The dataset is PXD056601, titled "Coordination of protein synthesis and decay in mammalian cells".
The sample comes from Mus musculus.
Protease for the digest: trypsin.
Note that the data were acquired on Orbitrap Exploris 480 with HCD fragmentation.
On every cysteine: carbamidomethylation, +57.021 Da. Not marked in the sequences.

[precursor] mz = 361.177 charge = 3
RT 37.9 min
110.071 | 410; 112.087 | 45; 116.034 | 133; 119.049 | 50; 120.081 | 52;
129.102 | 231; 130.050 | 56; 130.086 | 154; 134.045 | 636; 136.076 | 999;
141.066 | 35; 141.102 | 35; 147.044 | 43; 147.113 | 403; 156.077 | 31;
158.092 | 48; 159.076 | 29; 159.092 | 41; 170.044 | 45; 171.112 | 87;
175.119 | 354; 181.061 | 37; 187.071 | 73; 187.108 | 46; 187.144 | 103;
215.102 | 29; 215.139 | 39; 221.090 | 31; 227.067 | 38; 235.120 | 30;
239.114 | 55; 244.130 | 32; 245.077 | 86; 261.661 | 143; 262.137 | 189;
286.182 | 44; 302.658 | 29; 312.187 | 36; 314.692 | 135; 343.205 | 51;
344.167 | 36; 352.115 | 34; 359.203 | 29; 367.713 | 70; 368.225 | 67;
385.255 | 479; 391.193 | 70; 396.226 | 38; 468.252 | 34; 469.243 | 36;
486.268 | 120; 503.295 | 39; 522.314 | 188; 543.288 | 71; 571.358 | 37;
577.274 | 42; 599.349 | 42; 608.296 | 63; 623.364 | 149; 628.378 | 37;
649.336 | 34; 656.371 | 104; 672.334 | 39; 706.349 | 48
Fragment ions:
y1 +D: 134.045
b2++ +KK: 129.102
b4 +ND: 486.268
b5 +I: 599.349
y1-H2O: 116.034
y2-H2O: 245.077
b4-H2O: 468.252
b4-NH3: 469.243
b4-NH3++: 235.120
a5: 571.358
immonium Y: 136.076
Hits:
- KKNDIYGED, 0.95
Formula: C46H72N12O18 | Calculated mass: 1080.5088 Da | Bond coverage: 4 of 8 | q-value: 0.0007 | Observed mass: 1080.509 Da